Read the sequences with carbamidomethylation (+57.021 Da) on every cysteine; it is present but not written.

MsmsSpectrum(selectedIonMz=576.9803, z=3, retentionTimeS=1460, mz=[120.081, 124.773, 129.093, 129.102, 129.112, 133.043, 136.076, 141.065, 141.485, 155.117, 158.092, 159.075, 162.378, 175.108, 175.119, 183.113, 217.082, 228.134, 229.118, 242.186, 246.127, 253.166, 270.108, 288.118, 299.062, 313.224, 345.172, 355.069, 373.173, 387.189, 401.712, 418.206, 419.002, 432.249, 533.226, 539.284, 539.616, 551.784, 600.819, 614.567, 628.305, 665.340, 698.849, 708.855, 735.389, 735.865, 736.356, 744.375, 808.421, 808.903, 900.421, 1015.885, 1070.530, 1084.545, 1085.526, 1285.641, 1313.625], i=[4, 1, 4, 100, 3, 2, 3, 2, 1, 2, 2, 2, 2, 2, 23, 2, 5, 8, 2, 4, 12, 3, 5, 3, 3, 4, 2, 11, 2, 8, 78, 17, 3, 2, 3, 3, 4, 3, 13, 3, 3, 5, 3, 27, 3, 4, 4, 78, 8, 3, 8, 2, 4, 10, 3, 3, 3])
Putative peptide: LKASEVAIDIRDNER (prob. 0.99)
Chemical formula: C72H125N23O26 | Mass error: +1.4 ppm | Species: Salmo salar | Observed mass: 1727.919 Da
Peaks accounted for:
744.375: y13^2+
401.712: y6^2+
708.855: y12^2+
175.119: y1
418.206: y3
600.819: y10^2+
1084.545: y9-17
808.421: y14^2+
387.189: internal ASEV
900.421: y7-17
217.082: internal SE
665.340: y11^2+
270.108: internal ASE-18
242.186: b2
539.616: y14^3+ isotope
735.865: y13-17^2+
313.224: b3
288.118: internal ASE
129.112: imm(R)
533.226: y4
539.284: y14^3+
158.092: y1-17
229.118: internal EV
345.172: y5^2+
141.065: internal AS-18
159.075: internal AS

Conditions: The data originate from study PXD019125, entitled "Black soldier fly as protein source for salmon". The sample was obtained from Salmo salar. Experimental condition: material: skin mucus; time: 7 weeks of feeding. The proteins had been digested by trypsin. Tandem mass spectra were obtained on Q Exactive by means of HCD fragmentation.